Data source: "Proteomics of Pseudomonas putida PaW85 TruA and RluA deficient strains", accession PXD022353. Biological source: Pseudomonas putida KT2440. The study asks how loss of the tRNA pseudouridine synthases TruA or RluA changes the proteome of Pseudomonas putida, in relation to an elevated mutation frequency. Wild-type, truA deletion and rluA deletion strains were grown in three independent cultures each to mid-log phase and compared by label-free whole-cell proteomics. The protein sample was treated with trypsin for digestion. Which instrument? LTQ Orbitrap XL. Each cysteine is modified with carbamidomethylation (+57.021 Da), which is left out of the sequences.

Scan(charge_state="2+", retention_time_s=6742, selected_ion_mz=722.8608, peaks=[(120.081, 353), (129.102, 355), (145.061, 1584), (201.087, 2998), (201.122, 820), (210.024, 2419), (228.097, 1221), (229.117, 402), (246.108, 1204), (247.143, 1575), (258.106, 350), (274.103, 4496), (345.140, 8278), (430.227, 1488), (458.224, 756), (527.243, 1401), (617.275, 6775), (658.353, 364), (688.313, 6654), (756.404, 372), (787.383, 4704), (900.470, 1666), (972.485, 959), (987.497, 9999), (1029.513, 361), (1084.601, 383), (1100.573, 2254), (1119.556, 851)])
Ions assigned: y1-H2O = 129.102, b2 = 145.061, int EA = 201.087, int IS = 201.122, a3 = 246.108, int GEA = 258.106, b3 = 274.103, b4 = 345.140, a5 = 430.227, b5 = 458.224, b6-H2O = 527.243, y5 = 617.275, y6 = 688.313, y7 = 787.383, y8 = 900.470, y9 = 987.497, y10 = 1100.573
Likeliest peptide: SGEAISLVAPDEEK
Certainty: 99%
Modifications: none
Error: -1.6 ppm
Protein: ATP-dependent RNA helicase RhlE (rhlE, Q88D48)
Protein positions: 346-359